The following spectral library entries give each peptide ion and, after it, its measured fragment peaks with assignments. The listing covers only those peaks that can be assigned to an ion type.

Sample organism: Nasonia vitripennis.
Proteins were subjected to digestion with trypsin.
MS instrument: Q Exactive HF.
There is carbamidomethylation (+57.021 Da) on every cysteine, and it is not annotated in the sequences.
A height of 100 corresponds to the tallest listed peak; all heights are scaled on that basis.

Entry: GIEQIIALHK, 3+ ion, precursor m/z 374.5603
84.045 5 E-18 immonium
84.081 10 K-17 immonium
86.097 100 L/I immonium
101.071 3 Q immonium
102.055 6 E immonium
110.072 11 H immonium
129.102 15 y1-18
130.086 7 y1-17
143.118 78 a2
147.113 15 y1
171.113 11 b2
199.180 10 int II-28
227.176 4 int II
240.097 15 int EQ-18
251.150 4 int LH
258.108 12 int EQ
266.160 7 y2-18
284.171 14 y2
291.191 1 y5^2
300.156 2 b3
322.187 7 int ALH
347.733 2 y6^2
397.256 6 y3
403.252 3 y7-17^2
428.211 2 b4
435.271 3 int IALH
450.279 2 y4-18
467.278 7 y8-18^2
468.292 27 y4
581.377 16 y5
694.462 11 y6
Match confidence: 99%

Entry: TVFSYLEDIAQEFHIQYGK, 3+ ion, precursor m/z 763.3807
173.128 100 a2
201.123 43 b2
204.134 10 y2
348.193 5 b3
358.156 10 int LED
367.196 13 y3
380.159 13 int FSY-18
398.169 8 int FSY
495.253 13 y4
608.337 8 y5
610.804 8 y10^2
724.858 7 y12^2
745.402 14 y6
789.380 10 y13^2
845.918 11 y14^2
892.471 13 y7
970.974 7 y16^2
971.471 10 y16^2 M+1
1021.516 11 y8
1044.501 12 y17^2
1132.549 6 y9-17
1149.574 10 y9
1220.603 30 y10
1333.676 8 y11
1448.696 8 y12
1577.748 9 y13
Match confidence: 99%

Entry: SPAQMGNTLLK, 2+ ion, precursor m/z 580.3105
84.045 3 Q-17 immonium
84.081 15 K-17 immonium
86.097 56 L/I immonium
101.071 12 Q immonium
129.102 33 y1-18
130.086 20 y1-17
141.102 15 int PA-28
147.112 49 y1
157.097 100 a2
169.097 22 int PA
185.092 95 b2
187.143 2 int TL-28
199.180 10 int LL-28
200.103 19 int AQ
215.138 3 int TL
227.175 2 int LL
238.117 25 b3-18
242.186 4 y2-18
256.128 50 b3
260.196 38 y2
297.155 28 int PAQ
356.191 4 a4
366.175 3 b4-18
367.162 4 b4-17
373.279 8 y3
384.186 36 b4
386.201 4 int GNTL
404.157 3 int MGNT
443.741 8 y8-18^2
474.325 9 y4
498.196 4 b5-17
528.279 17 y10-17^2
536.794 42 y10^2
571.800 3 precursor-17^2
588.372 4 y5
645.392 70 y6
769.325 7 b8-18
770.310 3 b8-17
776.431 96 y7
787.333 9 b8
883.401 4 b9-17
886.474 9 y8-18
887.466 39 y8-17
900.418 7 b9
904.488 42 y8
958.488 7 y9-17
975.527 67 y9
Match confidence: 99%

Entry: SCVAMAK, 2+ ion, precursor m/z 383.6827
60.045 21 a1
72.081 76 V immonium
84.081 27 K-17 immonium
101.108 1 K immonium
104.053 8 M immonium
129.102 100 y1-18
130.086 15 y1-17
133.043 2 C(cam) immonium
147.113 32 y1
200.139 5 y2-18
218.150 33 y2
220.074 14 a2
248.069 37 b2
274.122 2 int AMA
302.153 10 int VAM
340.167 7 y6^2
347.137 3 b3
349.190 13 y3
420.227 46 y4
519.295 46 y5
679.328 2 y6
Match confidence: 99%

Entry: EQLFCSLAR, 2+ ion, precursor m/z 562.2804
84.045 12 E-18 immonium
86.097 100 L/I immonium
101.071 9 Q immonium
102.055 12 a1
120.081 36 F immonium
158.092 2 y1-17
175.119 15 y1
240.097 13 b2-18
258.109 10 b2
353.180 8 b3-18
359.239 2 y3
446.269 9 y4
553.269 3 precursor-18^2
606.301 18 y5
753.369 20 y6
866.451 12 y7
Match confidence: 99%

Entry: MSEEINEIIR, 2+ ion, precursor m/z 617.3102
86.097 100 L/I immonium
102.055 14 E immonium
104.053 58 M immonium
175.119 30 y1
191.085 28 a2
201.069 15 b2-18
219.079 20 b2
288.201 15 y2
330.111 16 b3-18
346.124 9 int SEE
348.123 4 b3
401.286 13 y3
435.239 8 y7-17^2
477.162 15 b4
530.328 11 y4
644.372 51 y5
757.456 46 y6
868.489 7 y7-18
886.507 77 y7
1015.539 42 y8
1084.566 4 y9-18
1085.553 4 y9-17
1102.573 48 y9
Match confidence: 99%